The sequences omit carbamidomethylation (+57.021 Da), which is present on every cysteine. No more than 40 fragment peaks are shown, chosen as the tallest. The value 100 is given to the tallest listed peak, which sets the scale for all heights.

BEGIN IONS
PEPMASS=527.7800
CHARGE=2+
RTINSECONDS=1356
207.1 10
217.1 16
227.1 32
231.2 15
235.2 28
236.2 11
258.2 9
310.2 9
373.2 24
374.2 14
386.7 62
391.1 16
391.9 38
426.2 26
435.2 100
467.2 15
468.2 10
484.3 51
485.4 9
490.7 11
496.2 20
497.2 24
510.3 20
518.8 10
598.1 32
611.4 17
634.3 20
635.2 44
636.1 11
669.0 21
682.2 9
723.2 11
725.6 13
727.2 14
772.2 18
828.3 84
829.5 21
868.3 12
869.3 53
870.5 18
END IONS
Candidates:
#1 LITENPPDR - 99%
PTMs: none | Formula: C45H75N13O16 | Monoisotopic mass: 1053.5455 Da | Precursor error: -0.0 ppm
Peak identities:
484.3	y4
598.1	y5
727.2	y6
828.3	y7
227.1	b2
467.2	y4-NH3
310.2	b3-H2O
518.8	precursor-H2O^2
485.4	y4 iso1
829.5	y7 iso1

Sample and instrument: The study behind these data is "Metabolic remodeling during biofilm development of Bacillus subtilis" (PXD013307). Sampled organism(s): Bacillus subtilis subsp. subtilis NCIB 3610 = ATCC 6051 = DSM 10. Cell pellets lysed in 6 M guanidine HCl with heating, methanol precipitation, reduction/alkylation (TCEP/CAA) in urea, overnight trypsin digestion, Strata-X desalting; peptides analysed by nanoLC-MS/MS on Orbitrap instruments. Recorded for this sample: strain: NCIB 3610; material: pellicle biofilm cells; time: 32 h. The protein sample was treated with trypsin for digestion. The fragments were produced by HCD. Fragments were measured at unit resolution, so match them within 0.5 m/z.